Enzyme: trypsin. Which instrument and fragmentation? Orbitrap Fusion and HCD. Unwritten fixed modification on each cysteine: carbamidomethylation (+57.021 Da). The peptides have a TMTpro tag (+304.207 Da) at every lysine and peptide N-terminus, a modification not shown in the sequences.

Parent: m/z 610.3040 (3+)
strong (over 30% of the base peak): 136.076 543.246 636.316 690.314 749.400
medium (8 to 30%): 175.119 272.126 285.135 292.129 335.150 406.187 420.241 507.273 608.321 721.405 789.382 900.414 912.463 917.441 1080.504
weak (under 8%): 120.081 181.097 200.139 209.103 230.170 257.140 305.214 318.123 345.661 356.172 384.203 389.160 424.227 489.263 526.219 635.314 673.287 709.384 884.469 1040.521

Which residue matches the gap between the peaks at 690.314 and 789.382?
Delta = 99.068; match: valine (V) (residue mass 99.068).

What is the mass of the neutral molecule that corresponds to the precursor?
1827.890 Da; that is (m/z − 1.00728) times 3.

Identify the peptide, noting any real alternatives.
DSELYQVFHACR (prob. 99%)

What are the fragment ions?
y1 at 175.12, y2 at 335.15, y3 at 406.19, y4 at 543.25, y4(2+) at 272.13, y5 at 690.31, y5(2+) at 345.66, y6 at 789.38, y7 at 917.44, y8 at 1080.50, b1 at 420.24, b2 at 507.27, b3 at 636.32, b4 at 749.40, b5 at 912.46, b6 at 1040.52, y2-NH3 at 318.12, y3-NH3 at 389.16, y4-NH3 at 526.22, y5-NH3 at 673.29, y7-NH3 at 900.41, b2-H2O at 489.26, a3 at 608.32, a4 at 721.41, a5 at 884.47, internal HA at 209.10, internal FH-CO at 257.14, internal FH at 285.14, internal YQ at 292.13, internal FHA at 356.17, internal VFH at 384.20, imm. F at 120.08, imm. Y at 136.08, tag ion at 305.21

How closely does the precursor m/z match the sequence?
The m/z should be 610.3039 in theory, so the error is +0.2 ppm.

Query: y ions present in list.
y1, y2, y3, y4, y5, y6, y7 and y8.

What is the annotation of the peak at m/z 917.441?
The ion y7 gives the peak at m/z 917.441; it corresponds to the last 7 residues (QVFHACR), charge 1+.